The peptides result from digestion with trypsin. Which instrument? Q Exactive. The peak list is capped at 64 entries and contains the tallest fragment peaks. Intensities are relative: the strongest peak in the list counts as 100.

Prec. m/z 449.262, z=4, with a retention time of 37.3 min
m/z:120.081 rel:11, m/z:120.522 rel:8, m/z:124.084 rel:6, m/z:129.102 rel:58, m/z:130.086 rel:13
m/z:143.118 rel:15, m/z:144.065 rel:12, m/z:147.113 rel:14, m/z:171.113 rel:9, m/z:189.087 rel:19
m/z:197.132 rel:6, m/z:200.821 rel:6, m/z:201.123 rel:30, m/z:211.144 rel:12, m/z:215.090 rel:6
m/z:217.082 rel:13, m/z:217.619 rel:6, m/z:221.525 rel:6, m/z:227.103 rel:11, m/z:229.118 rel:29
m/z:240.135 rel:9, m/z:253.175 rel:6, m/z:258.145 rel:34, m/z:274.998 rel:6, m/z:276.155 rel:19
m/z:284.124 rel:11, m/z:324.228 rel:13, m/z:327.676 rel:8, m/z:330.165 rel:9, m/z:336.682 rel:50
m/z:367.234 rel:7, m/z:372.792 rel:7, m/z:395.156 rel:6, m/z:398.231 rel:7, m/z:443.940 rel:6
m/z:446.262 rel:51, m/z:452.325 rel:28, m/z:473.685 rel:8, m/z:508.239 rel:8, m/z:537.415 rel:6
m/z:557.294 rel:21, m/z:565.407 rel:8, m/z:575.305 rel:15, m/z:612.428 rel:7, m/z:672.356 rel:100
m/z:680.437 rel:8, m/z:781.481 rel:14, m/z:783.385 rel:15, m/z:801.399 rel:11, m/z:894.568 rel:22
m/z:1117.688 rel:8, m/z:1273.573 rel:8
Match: DTIIKPLLVEPEGLEK
Certainty: high, 99%
Chemical formula: C82H140N18O26
Explained intensity: 78%
Protein's organism: Bos taurus
Measured neutral mass: 1793.019 Da
Residues the ladder does not order: D1-T2, I4-L7, G13-L14
Matched peaks:
y1	147.113
y2	276.155
y4	446.262
y5	575.305
y6	672.356
y6(2+)	336.682
y7	801.399
b2	217.082
b3	330.165
b7	781.481
b8	894.568
y1-H2O	129.102
y1-NH3	130.086
y2-H2O	258.145
y5-H2O	557.294
y6-H2O(2+)	327.676
y7-H2O	783.385
a2	189.087
int(GL-CO)	143.118
int(GL)	171.113
int(VE-CO)	201.123
int(PL)	211.144
int(EP)	227.103
int(VE)	229.118
int(PEG)	284.124
int(PLL)	324.228
int(IIKP)	452.325